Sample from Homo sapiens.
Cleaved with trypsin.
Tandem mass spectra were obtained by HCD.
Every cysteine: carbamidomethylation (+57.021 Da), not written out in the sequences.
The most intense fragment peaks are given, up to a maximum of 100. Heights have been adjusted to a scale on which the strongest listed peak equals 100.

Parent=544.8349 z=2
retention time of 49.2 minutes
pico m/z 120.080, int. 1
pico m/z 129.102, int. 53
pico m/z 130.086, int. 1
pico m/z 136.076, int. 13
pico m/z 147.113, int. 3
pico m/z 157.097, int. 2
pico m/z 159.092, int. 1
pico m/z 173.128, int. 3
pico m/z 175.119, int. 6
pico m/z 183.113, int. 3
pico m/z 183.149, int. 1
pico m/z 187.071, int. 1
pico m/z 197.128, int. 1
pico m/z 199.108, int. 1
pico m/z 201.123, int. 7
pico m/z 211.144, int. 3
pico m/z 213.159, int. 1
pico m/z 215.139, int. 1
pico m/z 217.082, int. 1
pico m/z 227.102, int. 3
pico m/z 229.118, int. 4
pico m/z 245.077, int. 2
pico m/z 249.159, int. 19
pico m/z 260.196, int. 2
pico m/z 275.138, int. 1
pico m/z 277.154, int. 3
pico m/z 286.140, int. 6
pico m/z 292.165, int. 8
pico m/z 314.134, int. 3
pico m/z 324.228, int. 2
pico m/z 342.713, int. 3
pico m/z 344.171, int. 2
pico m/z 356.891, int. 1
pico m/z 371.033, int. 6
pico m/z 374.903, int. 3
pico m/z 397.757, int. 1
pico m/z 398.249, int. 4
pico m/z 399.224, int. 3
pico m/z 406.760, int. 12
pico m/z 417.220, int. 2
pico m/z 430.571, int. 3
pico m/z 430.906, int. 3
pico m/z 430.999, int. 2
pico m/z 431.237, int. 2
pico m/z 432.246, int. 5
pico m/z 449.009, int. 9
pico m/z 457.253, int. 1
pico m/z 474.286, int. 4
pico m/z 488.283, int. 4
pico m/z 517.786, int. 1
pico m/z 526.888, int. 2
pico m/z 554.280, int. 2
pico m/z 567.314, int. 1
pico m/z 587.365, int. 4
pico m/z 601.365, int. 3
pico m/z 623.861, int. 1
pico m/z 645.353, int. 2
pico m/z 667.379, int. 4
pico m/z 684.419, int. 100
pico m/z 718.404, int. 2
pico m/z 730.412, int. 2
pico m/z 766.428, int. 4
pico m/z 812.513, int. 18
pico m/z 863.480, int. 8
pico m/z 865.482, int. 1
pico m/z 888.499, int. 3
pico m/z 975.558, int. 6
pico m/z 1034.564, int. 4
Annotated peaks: y5 = 684.419 | a2 = 249.159 | y6 = 812.513 | immonium Y = 136.076 | y6 2+ = 406.760 | int. YK = 292.165 | y1 = 175.119 | y4 = 587.365 | y3 = 474.286 | y6-NH3 2+ = 398.249 | y5 2+ = 342.713 | b2 = 277.154 | int. PI = 211.144 | y2-NH3 = 344.171 | int. PIL = 324.228 | y3-NH3 = 457.253 | int. PI-CO = 183.149 | immonium W = 159.092
Best candidate: LYKPILWR
Estimated confidence: 99%
Mass error: +0.9 ppm | Bond coverage: 5 of 7 | From protein: Condensin-2 complex subunit G2 (NCAPG2, Q86XI2) | Species: Homo sapiens | Order taken from the database: L1-Y2, L6-W7